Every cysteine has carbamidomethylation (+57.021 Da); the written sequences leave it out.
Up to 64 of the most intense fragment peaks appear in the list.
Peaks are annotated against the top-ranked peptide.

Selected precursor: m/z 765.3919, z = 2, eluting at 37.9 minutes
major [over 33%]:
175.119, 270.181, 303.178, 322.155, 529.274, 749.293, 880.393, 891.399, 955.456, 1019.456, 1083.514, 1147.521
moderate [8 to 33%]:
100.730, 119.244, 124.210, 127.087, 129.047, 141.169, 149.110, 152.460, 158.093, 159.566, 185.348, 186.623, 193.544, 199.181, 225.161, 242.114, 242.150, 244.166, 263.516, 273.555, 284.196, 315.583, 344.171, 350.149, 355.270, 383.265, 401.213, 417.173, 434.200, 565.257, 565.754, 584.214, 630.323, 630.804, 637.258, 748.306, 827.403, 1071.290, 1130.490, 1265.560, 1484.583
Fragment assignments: 175.119 is y1, 303.178 is y2, 529.274 is y4, 630.323 is y5, 891.399 is y7, 1019.456 is y8, 1147.521 is y9, 630.804 is y10 2+, 270.181 is b3, 383.265 is b4, 158.093 is y1-NH3, 827.403 is y7-CH4SO, 955.456 is y8-CH4SO, 1083.514 is y9-CH4SO, 1130.490 is y9-NH3, 565.257 is y9-H2O 2+, 565.754 is y9-NH3 2+, 355.270 is a4, 242.150 is internal IQ, 284.196 is internal GLI
Shortlist:
* VGLIQQNM(ox)TPEQR (confidence 0.99)
PTMs: oxidation on M8; Calculated mass: 1528.7668 Da; Share of listed intensity explained: 56%; Cleavages seen: 8 of 12

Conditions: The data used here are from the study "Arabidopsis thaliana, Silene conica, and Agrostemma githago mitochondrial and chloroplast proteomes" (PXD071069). The sample: organism: Arabidopsis thaliana; strain: Col-0; material: purified chloroplasts from rosette leaves; time: about 9 weeks after sowing; medium: potting mix, short day (10 h light); extract: PreOmics iST lysis, S-trap tryptic digest. The protein sample was treated with trypsin for digestion. Tandem mass spectra were obtained on Q Exactive HF by means of HCD fragmentation.